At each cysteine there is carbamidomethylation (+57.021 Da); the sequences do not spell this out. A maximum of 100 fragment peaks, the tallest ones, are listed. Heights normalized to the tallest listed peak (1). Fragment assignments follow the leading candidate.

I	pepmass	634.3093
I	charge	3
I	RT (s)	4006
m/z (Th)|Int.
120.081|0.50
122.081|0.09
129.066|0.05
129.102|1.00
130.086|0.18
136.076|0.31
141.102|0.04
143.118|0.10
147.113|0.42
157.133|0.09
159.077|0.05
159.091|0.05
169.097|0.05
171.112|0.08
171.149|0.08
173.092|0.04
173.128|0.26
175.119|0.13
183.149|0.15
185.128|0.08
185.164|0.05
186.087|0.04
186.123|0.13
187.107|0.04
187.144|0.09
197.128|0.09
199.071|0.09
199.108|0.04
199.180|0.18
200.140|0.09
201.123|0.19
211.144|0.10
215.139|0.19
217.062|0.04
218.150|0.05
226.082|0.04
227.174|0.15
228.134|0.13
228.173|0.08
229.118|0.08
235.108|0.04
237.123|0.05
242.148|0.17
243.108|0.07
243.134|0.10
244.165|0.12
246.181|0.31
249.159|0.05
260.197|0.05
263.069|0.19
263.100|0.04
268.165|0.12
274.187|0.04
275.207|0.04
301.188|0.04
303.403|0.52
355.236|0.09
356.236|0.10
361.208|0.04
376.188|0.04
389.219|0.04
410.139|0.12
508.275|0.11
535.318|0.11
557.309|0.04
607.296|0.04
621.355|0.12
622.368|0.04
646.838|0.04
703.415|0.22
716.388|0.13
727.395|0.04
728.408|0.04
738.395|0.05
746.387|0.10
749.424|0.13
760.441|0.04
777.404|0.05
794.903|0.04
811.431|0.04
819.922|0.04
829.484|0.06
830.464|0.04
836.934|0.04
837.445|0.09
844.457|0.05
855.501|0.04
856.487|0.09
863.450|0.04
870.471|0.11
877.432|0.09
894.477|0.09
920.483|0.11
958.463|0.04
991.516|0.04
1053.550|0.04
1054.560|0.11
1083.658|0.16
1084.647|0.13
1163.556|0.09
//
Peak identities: 147.11 [y1 +K], 246.18 [y2 +V], 361.21 [y3 +D], 508.28 [y4 +F], 621.36 [y5 +L], 749.42 [y6 +Q], 863.45 [y7 +N], 920.48 [y8 +G], 991.52 [y9 +A], 1163.56 [y11 +DG], 746.39 [y14 2+ +SIK], 819.92 [y15 2+ +F], 877.43 [y16 2+ +D], 263.07 [b2 +M(+15.99)D], 410.14 [b3 +F], 129.10 [y1-H2O], 130.09 [y1-NH3], 811.43 [y15-NH3 2+], 199.07 [b2-CH4SO], 186.09 [internal GAG], 243.11 [internal AGN], 376.19 [internal LFD], 389.22 [internal QLF], 120.08 [imm. F]
Candidate: M(+15.99)DFSIKDGAGNQLFDVK (confident, 99%)
Formula: C83H129N21O28S; Calculated monoisotopic mass: 1899.9037 Da; Precursor error: +1.3 ppm; Intensity explained: 36%; Order not fixed by the main ion series: S4-K6, D7-G8

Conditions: Protease for the digest: trypsin. The peptide ions were fragmented by HCD.